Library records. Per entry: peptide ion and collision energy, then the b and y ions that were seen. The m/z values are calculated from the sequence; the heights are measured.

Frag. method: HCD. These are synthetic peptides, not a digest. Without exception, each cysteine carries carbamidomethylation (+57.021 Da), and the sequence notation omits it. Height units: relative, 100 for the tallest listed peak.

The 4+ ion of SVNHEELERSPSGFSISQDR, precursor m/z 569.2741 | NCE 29
```text
[175.119 8] = y1;
[187.108 4] = b2;
[253.122 7] = y4(2+);
[290.146 5] = y2;
[309.664 5] = y5(2+);
[353.180 3] = y6(2+);
[418.204 15] = y3;
[438.210 2] = b4;
[505.237 100] = y4;
[547.765 1] = b9(2+);
[552.925 4] = b15(3+);
[567.252 3] = b5;
[569.948 14] = y15(3+);
[591.281 3] = b10(2+);
[618.321 20] = y5;
[639.807 1] = b11(2+);
[662.317 2] = b18(3+);
[683.323 8] = b12(2+);
[696.295 1] = b6;
[696.663 3] = y18(3+);
[705.353 19] = y6;
[711.834 40] = b13(2+);
[733.355 2] = y13(2+);
[785.368 26] = b14(2+);
[828.884 31] = b15(2+);
[885.426 2] = b16(2+)
```

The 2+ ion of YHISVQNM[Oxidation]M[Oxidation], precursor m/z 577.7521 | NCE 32
```text
[166.053 49] = y1;
[301.130 100] = b2;
[313.089 29] = y2;
[364.690 2] = b6(2+);
[414.214 49] = b3;
[421.711 6] = b7(2+);
[427.132 16] = y3;
[495.229 5] = b8(2+);
[501.246 15] = b4;
[555.190 4] = y4;
[600.314 13] = b5;
[728.373 23] = b6;
[842.416 21] = b7;
[854.375 2] = y7;
[989.451 9] = b8
```

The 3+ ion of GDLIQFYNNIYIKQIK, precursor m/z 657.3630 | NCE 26
```text
[147.113 9] = y1;
[286.140 57] = b3;
[388.255 2] = y3;
[399.224 11] = b4;
[516.350 2] = y4;
[567.338 4] = y9(2+);
[648.869 33] = y10(2+);
[722.403 75] = y11(2+);
[786.433 100] = y12(2+);
[792.498 12] = y6;
[842.975 36] = y13(2+);
[855.946 4] = b14(2+);
[899.517 4] = y14(2+);
[912.488 11] = b15(2+);
[1019.625 3] = y8;
[1133.668 7] = y9;
[1296.731 6] = y10
```

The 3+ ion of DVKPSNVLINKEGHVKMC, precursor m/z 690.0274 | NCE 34
```text
[179.048 100] = y1;
[215.103 3] = b2;
[310.089 19] = y2;
[337.659 1] = y5(2+);
[366.170 1] = y6(2+);
[370.701 1] = b7(2+);
[430.691 1] = y7(2+);
[438.184 20] = y3;
[440.250 1] = b4;
[494.739 2] = y8(2+);
[537.252 6] = y4;
[551.760 3] = y9(2+);
[608.302 2] = y10(2+);
[641.325 6] = b6;
[664.844 2] = y11(2+);
[674.311 3] = y5;
[731.333 7] = y6;
[740.394 7] = b7;
[766.415 2] = b14(2+);
[771.400 2] = y13(2+);
[814.916 4] = y14(2+);
[853.478 3] = b8;
[860.375 4] = y7;
[863.442 16] = y15(2+);
[927.490 2] = y16(2+);
[988.470 3] = y8;
[1102.513 7] = y9;
[1215.597 5] = y10;
[1328.681 2] = y11
```

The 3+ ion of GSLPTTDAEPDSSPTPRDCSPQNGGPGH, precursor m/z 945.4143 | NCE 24
```text
[145.061 1] = b2;
[156.077 3] = y1;
[258.145 4] = b3;
[310.151 4] = y3;
[355.198 3] = b4;
[367.172 2] = y4;
[424.194 3] = y5;
[456.245 2] = b5;
[538.237 2] = y6;
[557.293 3] = b6;
[672.320 2] = b7;
[689.799 4] = y13(2+);
[740.323 1] = y14(2+);
[743.357 3] = b8;
[763.348 3] = y8;
[788.850 8] = y15(2+);
[832.366 5] = y16(2+);
[850.380 1] = y9;
[855.402 3] = b17(2+);
[872.400 8] = b9;
[875.882 14] = y17(2+);
[933.395 6] = y18(2+);
[981.922 100] = y19(2+);
[1010.411 2] = y10;
[1046.443 18] = y20(2+);
[1081.961 21] = y21(2+);
[1125.438 1] = y11;
[1139.475 22] = y22(2+);
[1189.999 25] = y23(2+);
[1240.523 13] = y24(2+);
[1258.543 1] = b13;
[1281.539 2] = y12;
[1289.049 53] = y25(2+);
[1345.591 1] = y26(2+);
[1378.592 1] = y13;
[1456.644 1] = b15;
[1750.756 1] = y17
```

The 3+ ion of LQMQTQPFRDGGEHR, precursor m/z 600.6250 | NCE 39
```text
[175.119 100] = y1;
[242.150 54] = b2;
[312.178 63] = y2;
[535.760 31] = y9(2+);
[555.263 36] = y5;
[650.313 32] = y11(2+);
[714.342 34] = y12(2+);
[779.863 95] = y13(2+);
[843.892 8] = y14(2+)
```

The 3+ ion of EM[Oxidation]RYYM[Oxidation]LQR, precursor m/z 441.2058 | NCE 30
```text
[175.119 27] = y1;
[208.634 4] = y3(2+);
[303.178 53] = y2;
[363.684 1] = y5(2+);
[416.262 100] = y3;
[433.186 3] = b3;
[523.266 14] = y7(2+);
[563.297 32] = y4;
[596.250 8] = b4;
[596.784 6] = y8(2+);
[726.360 5] = y5;
[759.313 7] = b5
```